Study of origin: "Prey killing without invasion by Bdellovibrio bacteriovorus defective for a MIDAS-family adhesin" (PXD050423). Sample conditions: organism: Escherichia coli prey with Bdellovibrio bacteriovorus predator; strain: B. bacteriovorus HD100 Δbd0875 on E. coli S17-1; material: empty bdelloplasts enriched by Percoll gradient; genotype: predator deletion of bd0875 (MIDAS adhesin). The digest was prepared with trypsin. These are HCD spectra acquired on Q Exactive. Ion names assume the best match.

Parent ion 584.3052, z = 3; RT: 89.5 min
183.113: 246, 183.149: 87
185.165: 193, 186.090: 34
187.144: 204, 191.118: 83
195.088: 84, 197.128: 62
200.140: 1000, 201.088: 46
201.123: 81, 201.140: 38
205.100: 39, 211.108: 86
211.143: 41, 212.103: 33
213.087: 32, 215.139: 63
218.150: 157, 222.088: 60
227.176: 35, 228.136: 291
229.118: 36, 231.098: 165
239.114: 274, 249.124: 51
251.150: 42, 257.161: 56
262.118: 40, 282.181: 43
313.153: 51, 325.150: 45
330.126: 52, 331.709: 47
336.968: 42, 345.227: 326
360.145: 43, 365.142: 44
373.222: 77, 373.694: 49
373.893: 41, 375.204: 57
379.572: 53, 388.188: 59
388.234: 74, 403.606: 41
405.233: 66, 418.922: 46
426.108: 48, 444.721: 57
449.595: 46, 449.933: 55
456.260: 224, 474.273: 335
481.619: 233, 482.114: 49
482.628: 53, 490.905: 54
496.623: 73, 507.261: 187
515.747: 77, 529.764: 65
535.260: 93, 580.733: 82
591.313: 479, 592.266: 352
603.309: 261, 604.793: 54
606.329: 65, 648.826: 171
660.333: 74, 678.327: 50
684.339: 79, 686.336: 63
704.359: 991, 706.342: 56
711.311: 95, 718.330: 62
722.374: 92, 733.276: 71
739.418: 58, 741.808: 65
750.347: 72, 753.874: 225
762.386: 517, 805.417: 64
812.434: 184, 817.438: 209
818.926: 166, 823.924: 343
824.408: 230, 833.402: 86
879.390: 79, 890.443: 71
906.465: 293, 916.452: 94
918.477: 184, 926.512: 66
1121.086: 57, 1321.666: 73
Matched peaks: {"345.227": "y3 +AVR", "474.273": "y4 +E", "603.309": "y5 +E", "704.359": "y6 +T", "817.438": "y7 +L", "918.477": "y8 +T", "648.826": "y11++ +D[Cation:Na]LQ", "762.386": "y13++ +NL", "818.926": "y14++ +L", "228.136": "b2 +NL", "592.266": "b5 +NLD[Cation:Na]", "833.402": "b7 +LQ", "257.161": "y2-NH3", "456.260": "y4-H2O", "686.336": "y6-H2O", "753.874": "y13-NH3++", "211.108": "b2-NH3", "325.150": "b3-NH3", "916.452": "b8-H2O", "200.140": "a2", "805.417": "a7", "187.144": "TL-CO internal", "197.128": "TL-H2O internal", "201.088": "EA internal", "213.087": "TE-H2O internal", "215.139": "TL internal", "231.098": "TE internal", "365.142": "NLD[Cation:Na] internal"}
Top candidate: NLNLDLQTLTEEAVR with a sodium ion in place of a proton (+21.982 Da) (unlocalised) (confidence 90%)